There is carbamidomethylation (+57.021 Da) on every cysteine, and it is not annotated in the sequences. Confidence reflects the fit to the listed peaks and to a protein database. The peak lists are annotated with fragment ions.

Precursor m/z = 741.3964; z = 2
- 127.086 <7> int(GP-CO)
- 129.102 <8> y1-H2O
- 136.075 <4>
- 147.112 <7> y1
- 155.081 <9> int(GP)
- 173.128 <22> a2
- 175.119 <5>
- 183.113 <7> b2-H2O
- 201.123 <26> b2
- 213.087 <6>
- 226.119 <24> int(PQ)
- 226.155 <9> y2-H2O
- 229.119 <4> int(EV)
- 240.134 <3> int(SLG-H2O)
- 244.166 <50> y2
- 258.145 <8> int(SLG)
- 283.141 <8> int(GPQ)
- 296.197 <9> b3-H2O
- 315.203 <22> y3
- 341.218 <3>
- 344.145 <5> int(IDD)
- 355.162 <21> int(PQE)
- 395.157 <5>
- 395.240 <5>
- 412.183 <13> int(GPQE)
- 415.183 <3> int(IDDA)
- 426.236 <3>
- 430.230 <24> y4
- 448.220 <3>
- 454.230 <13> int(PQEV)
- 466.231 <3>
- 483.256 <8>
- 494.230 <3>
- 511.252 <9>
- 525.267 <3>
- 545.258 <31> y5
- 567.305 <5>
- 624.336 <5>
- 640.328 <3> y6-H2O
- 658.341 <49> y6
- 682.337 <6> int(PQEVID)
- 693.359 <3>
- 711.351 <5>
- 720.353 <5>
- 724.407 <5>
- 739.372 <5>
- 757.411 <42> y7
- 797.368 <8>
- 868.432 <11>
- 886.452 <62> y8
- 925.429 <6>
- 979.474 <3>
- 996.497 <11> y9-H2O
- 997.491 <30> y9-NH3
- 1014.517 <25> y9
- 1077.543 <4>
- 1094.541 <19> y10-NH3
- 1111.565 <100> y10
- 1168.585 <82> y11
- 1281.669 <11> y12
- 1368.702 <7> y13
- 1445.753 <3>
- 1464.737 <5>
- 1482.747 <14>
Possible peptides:
1) ISLGPQEVIDDAPK - firm
Modified residues: none
Calculated mass: 1480.7773 Da
Error: +0.6 ppm
Explained intensity: 84%
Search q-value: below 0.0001
Measured neutral mass: 1480.778 Da
Residues whose order the peaks leave open: none

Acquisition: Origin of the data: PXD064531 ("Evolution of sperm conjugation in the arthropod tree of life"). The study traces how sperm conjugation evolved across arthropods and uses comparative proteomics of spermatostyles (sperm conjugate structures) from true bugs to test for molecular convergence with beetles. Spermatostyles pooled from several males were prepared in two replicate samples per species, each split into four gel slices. Experimental condition: organism: Cuerna striata; material: spermatostyles (pooled from several males); extract: SDS-PAGE gel slice, in-gel tryptic digest; fraction: gel slice 2. Protease for the digest: trypsin. The spectra were recorded on Orbitrap Fusion Lumos.